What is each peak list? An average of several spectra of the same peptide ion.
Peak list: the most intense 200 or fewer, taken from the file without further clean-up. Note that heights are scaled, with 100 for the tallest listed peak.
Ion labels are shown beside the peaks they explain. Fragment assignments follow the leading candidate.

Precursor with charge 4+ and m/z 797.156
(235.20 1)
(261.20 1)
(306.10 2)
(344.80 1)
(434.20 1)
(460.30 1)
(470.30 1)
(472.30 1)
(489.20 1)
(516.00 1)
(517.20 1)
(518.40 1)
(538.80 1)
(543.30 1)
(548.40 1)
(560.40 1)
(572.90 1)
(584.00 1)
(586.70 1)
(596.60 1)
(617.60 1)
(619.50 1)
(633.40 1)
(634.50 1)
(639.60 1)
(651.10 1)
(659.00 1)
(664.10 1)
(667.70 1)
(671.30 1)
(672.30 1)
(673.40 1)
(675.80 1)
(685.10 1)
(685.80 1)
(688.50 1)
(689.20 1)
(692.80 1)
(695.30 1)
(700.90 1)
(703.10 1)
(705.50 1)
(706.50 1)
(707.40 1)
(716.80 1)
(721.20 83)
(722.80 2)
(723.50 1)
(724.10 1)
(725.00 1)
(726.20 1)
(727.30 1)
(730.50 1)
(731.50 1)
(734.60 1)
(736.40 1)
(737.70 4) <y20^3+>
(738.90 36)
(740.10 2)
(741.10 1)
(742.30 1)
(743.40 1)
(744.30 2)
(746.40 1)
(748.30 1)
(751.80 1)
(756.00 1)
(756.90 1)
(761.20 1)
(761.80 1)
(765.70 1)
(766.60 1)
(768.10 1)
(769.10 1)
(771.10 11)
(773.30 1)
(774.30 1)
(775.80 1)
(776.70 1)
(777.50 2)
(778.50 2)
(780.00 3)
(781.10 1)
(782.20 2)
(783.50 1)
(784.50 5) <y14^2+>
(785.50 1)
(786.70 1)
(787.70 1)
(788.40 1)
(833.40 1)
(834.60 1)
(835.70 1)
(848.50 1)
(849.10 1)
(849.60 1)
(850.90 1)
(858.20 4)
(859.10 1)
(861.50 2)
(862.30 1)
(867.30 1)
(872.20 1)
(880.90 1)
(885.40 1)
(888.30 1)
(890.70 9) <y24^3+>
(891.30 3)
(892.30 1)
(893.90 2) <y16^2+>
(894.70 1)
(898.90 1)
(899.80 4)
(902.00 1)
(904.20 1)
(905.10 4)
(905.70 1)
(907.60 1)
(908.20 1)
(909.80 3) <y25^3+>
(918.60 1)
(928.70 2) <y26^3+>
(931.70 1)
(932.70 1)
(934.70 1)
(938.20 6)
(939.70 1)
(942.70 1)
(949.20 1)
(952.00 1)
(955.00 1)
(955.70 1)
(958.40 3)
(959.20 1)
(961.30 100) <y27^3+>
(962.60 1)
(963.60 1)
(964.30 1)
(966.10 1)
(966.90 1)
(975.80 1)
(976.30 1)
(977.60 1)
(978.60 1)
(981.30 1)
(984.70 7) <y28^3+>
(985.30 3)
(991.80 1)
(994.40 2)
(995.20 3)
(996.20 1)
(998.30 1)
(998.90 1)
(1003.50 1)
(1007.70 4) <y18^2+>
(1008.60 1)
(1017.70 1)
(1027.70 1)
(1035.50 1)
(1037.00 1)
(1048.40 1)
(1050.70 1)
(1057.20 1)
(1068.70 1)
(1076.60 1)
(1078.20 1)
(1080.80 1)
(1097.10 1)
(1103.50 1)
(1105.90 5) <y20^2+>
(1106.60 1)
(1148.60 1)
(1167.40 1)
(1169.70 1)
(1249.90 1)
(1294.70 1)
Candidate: AYAPGGPAYQPVVEAFGTDILHQDGTINRK (fairly high, 90%)
Modified residues: none | Formula: C143H217N39O44 | Calculated mass: 3184.5942 Da | Stretches of unproven order: A1-Y2, P7-Q10, P11-V12, V13-E14, A15-F16, G17-K30

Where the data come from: The sample was prepared from Rattus norvegicus. Fragmentation mode: CID. Fragment m/z values are accurate only to about 0.5.